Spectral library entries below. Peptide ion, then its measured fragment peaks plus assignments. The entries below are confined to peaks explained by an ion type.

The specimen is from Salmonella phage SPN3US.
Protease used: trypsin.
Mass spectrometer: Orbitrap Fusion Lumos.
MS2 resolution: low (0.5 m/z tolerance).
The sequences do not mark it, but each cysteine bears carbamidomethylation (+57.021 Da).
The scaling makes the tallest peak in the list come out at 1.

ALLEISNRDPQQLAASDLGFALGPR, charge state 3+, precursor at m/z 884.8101
157.09|0.55 = a2 or y1-H2O
175.10|0.29 = y1
185.13|0.87 = b2
298.20|0.40 = b3
329.14|0.41 = y3
427.27|0.56 = b4
442.33|0.24 = y4
513.28|0.31 = y5
683.39|0.34 = b12(2+)
717.39|0.71 = y7
718.35|0.30 = y7+i
740.34|0.24 = b13(2+)
830.43|0.75 = y8
831.40|0.32 = y8+i
945.51|0.37 = y9
1012.48|0.41 = b9
1032.47|0.67 = y10
1033.49|0.35 = y10+i
1057.41|0.43 = y20(2+)
1103.45|0.77 = y11
1104.51|0.49 = y11+i
1174.52|1.00 = y12
1175.51|0.46 = y12+i
1287.63|0.29 = y13
Certainty: secure, 99%

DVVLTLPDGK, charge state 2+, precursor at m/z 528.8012
129.19|0.05 = y1-H2O
187.23|0.91 = a2
197.27|0.03 = b2-H2O
204.26|0.21 = y2
215.16|0.79 = b2
296.30|0.06 = b3-H2O
314.22|0.36 = b3
319.20|0.05 = y3
398.24|0.14 = y4-H2O
409.28|0.04 = b4-H2O
416.25|1.00 = y4
417.18|0.05 = y4+i
427.27|0.04 = b4
510.35|0.04 = b5-H2O
630.30|0.47 = y6
631.27|0.04 = y6+i
725.37|0.06 = y7-H2O
743.41|0.45 = y7
744.43|0.04 = y7+i
842.44|0.25 = y8
843.42|0.03 = y8+i
Certainty: secure, 99%

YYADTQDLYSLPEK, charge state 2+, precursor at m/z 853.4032
129.15|0.07 = y1-H2O
147.13|0.12 = y1
258.16|0.07 = y2-H2O
276.13|0.07 = y2
299.15|1.00 = a2
327.11|0.34 = b2
355.22|0.07 = y3-H2O
373.23|0.71 = y3
398.18|0.08 = b3
486.25|0.14 = y4
513.18|0.08 = b4
573.28|0.21 = y5
736.32|0.14 = y6
849.40|0.06 = y7
964.39|0.07 = y8
1379.52|0.06 = y12
Certainty: secure, 99%